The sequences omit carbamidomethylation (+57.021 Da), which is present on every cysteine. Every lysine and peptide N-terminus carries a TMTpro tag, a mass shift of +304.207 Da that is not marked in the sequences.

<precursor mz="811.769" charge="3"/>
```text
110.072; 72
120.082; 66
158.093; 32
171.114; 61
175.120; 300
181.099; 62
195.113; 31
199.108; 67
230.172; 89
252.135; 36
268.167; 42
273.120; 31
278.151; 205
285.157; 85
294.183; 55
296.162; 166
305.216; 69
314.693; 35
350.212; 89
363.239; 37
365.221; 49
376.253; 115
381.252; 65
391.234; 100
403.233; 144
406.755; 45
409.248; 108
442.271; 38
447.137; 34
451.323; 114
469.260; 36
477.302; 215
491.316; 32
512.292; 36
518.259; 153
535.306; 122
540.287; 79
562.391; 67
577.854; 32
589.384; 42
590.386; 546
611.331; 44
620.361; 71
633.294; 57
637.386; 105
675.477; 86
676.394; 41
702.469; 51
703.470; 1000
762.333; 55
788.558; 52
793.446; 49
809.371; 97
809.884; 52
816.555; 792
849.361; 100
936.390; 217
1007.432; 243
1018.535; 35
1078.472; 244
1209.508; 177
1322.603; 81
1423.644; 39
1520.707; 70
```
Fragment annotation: y1-NH3 (158.093); int(PT-CO) (171.114); y1 (175.120); int(PT-H2O) (181.099); int(PP) (195.113); int(PT) (199.108); y2-NH3 (273.120); int(PPT-H2O) (278.151); int(PPT) (296.162); cleaved tag (305.216); b1 (376.253); y3 (403.233); int(LPPT) (409.248); int(SEDD) (447.137); b2 (477.302); y4 (518.259); int(PPTLM) (540.287); a3 (562.391); b3 (590.386); y5 (633.294); a4 (675.477); b4 (703.470); y6 (762.333); a5 (788.558); y15^2+ (809.371); b5 (816.555); y7 (849.361); y8 (936.390); y9 (1007.432); y10 (1078.472); y11 (1209.508); y12 (1322.603); y13 (1423.644); y14 (1520.707)
Interpretation: ATLLLPPTLMAASSEDDIDR
P(correct): 0.99
Calculated monoisotopic mass: 2432.2793 Da
Intensity explained: 77%
Bonds covered: 18 of 19
Protein: Phosphatase and actin regulator 1 (Phactr1, Q2M3X8)
Residues: 38-57
Species: Mus musculus

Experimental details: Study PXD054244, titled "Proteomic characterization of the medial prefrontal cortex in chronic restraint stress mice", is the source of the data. Sample source (organism): Mus musculus. Sample details: material: medial prefrontal cortex. Proteins were proteolysed with trypsin. The experiment used Orbitrap Fusion Lumos as its mass spectrometer.